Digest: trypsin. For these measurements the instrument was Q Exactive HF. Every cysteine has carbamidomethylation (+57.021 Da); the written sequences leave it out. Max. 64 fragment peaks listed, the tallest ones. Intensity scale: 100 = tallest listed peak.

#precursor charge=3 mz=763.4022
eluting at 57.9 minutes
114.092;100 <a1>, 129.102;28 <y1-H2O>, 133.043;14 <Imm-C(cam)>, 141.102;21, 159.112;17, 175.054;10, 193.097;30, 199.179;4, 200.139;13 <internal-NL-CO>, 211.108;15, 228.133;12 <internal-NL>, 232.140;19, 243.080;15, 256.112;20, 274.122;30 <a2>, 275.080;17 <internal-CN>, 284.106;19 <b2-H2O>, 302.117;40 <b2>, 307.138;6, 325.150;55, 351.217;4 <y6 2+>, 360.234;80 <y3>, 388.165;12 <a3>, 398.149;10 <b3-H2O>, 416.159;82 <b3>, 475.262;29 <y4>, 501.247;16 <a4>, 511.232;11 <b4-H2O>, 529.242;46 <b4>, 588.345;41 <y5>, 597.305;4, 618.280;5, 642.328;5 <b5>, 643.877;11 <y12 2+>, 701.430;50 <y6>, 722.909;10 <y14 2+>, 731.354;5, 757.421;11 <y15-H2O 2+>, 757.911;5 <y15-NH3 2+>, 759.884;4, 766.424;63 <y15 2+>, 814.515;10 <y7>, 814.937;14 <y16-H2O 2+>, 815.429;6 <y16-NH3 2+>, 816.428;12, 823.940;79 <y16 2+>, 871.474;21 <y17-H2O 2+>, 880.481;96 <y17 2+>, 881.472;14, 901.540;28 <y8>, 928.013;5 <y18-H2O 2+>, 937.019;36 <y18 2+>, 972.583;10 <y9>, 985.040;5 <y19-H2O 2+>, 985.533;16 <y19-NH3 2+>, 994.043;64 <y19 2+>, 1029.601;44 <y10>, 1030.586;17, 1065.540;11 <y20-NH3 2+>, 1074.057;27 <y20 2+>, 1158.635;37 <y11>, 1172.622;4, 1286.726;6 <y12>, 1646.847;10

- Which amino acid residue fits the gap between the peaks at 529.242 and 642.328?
  Gap of 113.086 observed, consistent with residue mass 113.084 for leucine or isoleucine (L/I).

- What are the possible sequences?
  (+42.01)-VCNLIDSGTKEGASILLDGRK
Reliability: 85%
Next best: something unlisted - 15%

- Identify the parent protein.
  Methylmalonate-semialdehyde/malonate-semialdehyde dehydrogenase [acylating], mitochondrial (ALDH6A1, Q02252), residues 367 to 387.

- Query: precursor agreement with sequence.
  Using the theoretical m/z of 763.4020, one obtains an error of +0.3 ppm.

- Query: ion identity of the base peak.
  m/z 114.092 corresponds to a1, i.e. the first residue (V), charge 1+, minus CO.